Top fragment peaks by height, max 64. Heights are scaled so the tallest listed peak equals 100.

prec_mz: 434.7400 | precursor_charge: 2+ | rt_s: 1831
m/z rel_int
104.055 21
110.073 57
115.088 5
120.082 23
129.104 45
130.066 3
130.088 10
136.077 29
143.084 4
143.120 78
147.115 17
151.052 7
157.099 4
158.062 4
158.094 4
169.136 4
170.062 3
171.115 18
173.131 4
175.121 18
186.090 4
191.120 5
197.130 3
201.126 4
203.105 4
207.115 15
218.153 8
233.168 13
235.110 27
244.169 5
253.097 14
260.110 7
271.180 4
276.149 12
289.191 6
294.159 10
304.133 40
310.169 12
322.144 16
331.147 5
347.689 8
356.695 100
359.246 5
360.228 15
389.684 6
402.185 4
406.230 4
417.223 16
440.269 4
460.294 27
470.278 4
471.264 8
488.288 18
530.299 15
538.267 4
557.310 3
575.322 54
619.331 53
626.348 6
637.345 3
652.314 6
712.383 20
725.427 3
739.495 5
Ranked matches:
- GVHDTAIR, near certain
Chemical formula: C36H61N13O12; Calculated monoisotopic mass: 867.4563 Da; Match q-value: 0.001; Protein: UDP-N-acetylmuramoylalanine--D-glutamate ligase (murD, A0ABP2AZR2); Protein positions: 293-300; Neutral mass: 867.465 Da; Specificity: one end was not made by the enzyme
Fragment annotation: 356.695: y6++, 110.073: imm. H, 575.322: y5+, 129.104: a2+, 460.294: y4+, 712.383: y6+, 175.121: y1+, 276.149: b3-H2O+, 294.159: b3+, 347.689: y6-H2O++, 359.246: y3+, 157.099: b2+, 406.230: y7++, 271.180: y2-NH3+, 158.094: y1-NH3+, 557.310: y5-H2O+

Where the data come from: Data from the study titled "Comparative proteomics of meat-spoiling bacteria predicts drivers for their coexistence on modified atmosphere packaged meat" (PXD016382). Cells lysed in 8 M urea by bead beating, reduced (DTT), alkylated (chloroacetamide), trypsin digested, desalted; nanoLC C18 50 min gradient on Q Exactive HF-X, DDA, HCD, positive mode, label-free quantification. Sample details: material: bacterial cells; medium: meat simulation medium; time: exponential growth phase. The protease used was trypsin. MS instrument: Q Exactive HF-X | fragmentation: HCD.